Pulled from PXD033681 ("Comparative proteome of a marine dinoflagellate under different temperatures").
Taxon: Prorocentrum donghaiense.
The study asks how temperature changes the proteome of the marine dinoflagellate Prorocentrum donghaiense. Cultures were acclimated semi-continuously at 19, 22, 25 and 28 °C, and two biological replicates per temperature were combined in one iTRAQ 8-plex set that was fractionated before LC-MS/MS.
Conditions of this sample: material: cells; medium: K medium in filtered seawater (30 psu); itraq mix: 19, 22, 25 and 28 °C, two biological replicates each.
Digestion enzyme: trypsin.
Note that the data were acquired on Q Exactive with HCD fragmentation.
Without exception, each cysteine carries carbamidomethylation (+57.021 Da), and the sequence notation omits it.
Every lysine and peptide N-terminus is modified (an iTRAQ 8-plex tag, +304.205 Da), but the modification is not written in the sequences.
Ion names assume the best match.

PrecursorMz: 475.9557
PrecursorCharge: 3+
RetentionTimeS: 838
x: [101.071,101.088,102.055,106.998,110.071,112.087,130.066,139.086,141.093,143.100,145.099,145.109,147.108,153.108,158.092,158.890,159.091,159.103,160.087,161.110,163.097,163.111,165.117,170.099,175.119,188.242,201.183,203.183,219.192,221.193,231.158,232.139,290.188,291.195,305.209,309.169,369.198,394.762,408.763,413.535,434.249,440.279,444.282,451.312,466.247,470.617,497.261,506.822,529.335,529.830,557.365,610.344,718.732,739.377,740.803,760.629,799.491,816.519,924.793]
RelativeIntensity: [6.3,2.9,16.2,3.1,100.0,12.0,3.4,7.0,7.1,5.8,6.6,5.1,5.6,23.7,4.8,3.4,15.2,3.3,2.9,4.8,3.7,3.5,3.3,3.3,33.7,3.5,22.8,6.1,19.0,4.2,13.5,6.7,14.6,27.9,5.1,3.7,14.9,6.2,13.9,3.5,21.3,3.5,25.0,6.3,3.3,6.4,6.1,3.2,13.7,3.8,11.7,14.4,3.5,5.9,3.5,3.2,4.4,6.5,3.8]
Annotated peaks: 175.119 y1 +R; 232.139 y2 +G; 369.198 y3 +H; 497.261 y4 +Q; 610.344 y5 +I; 739.377 y6 +E; 231.158 b1²⁺ +R; 816.519 b4 +IIE; 408.763 b4²⁺; 529.335 b6²⁺ +IQ; 158.092 y1-NH3; 557.365 b2-NH3; 799.491 b4-NH3; 101.071 immonium Q; 102.055 immonium E; 110.071 immonium H; 112.087 immonium R-NH3; 305.209 whole tag
Suggested sequence: RIIEIQHGR (99%)
Error: -4.6 ppm
Matched intensity: 48%
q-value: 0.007